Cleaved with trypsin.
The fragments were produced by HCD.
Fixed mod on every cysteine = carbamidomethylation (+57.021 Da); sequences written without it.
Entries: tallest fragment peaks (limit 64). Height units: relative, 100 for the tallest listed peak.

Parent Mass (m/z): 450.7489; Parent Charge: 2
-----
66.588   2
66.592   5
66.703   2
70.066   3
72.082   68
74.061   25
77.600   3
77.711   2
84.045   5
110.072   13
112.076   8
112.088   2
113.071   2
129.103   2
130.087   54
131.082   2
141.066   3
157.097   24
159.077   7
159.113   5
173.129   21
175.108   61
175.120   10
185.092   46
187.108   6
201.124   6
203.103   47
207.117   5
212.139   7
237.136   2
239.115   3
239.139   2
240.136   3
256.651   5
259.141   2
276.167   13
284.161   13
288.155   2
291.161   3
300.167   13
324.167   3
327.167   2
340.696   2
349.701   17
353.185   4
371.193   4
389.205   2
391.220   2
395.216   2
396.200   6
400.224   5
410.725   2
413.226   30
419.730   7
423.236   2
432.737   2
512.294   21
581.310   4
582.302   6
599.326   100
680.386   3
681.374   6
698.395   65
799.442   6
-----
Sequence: TTVSVHTR
Estimated confidence: confident
Other candidates: none found
Modifications: none; Formula: C37H65N13O13; Theoretical neutral mass: 899.4825 Da; Bonds covered: 7 of 7
Labelled peaks:
  72.082 immonium V
  74.061 a(1)
  110.072 immonium H
  112.088 immonium R-NH3
  159.113 int. VS-CO
  173.129 int. TV-CO
  175.108 a(2)
  175.120 y(1)
  185.092 b(2)-H2O
  187.108 int. VS
  201.124 int. TV
  203.103 b(2)
  237.136 int. VH
  239.115 int. HT
  256.651 y(4)^2+
  259.141 y(2)-NH3
  276.167 y(2)
  284.161 b(3)-H2O
  288.155 int. TVS
  291.161 y(5)-H2O^2+
  300.167 y(5)^2+
  324.167 int. SVH
  340.696 y(6)-H2O^2+
  349.701 y(6)^2+
  371.193 b(4)-H2O
  389.205 b(4)
  391.220 y(7)-H2O^2+
  395.216 y(3)-H2O
  396.200 y(3)-NH3
  400.224 y(7)^2+
  413.226 y(3)
  423.236 int. VSVH
  512.294 y(4)
  581.310 y(5)-H2O
  582.302 y(5)-NH3
  599.326 y(5)
  680.386 y(6)-H2O
  681.374 y(6)-NH3
  698.395 y(6)
  799.442 y(7)